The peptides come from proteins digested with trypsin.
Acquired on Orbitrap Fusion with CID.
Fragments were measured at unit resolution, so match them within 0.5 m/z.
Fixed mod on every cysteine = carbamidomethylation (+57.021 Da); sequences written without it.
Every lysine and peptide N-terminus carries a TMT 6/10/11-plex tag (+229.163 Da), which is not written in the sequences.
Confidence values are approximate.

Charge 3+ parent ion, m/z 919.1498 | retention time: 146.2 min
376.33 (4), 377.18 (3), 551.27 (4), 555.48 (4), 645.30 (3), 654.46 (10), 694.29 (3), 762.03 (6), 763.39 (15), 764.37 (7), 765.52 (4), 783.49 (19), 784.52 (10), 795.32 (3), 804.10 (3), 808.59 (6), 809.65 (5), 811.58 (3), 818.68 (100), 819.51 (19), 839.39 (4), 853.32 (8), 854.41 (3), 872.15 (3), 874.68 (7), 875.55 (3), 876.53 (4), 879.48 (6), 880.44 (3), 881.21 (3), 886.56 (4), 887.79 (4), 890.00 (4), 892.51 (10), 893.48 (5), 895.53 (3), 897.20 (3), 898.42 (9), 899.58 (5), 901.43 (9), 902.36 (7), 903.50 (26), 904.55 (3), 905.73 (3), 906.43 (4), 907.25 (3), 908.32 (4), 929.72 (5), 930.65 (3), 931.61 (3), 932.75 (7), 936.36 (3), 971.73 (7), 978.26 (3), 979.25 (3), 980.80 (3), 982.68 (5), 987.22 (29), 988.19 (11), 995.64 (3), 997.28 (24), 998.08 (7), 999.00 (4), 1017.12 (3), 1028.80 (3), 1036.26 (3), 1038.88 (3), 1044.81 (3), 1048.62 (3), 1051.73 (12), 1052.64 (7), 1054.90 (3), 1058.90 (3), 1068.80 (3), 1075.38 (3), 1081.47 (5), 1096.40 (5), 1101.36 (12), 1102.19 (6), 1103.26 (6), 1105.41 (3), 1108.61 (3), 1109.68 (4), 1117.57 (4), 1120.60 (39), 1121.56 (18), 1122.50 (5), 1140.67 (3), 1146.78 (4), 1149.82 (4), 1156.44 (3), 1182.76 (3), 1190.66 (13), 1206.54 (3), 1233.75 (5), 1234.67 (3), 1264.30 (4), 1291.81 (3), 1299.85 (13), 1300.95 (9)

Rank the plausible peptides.
- FSSPDEIDLPRELEDEVPILGR [99%]

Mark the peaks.
555.48 = y5+, 654.46 = y6+, 783.49 = y7+, 898.42 = y8+, 1140.67 = y10+, 818.68 = y14++, 997.28 = y17++, 551.27 = b3+, 763.39 = b5+, 892.51 = b6+, 1120.60 = b8+, 987.22 = b15++, 1051.73 = b16++, 1101.36 = b17++, 764.37 = b5+ isotope, 784.52 = y7+ isotope, 893.48 = b6+ isotope, 899.58 = y8+ isotope, 1121.56 = b8+ isotope

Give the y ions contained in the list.
y5, y6, y7, y8, y10, y14 and y17.

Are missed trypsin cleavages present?
The chain stayed uncut after R11, which makes 1.

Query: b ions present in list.
b3, b5, b6, b8, b15, b16 and b17.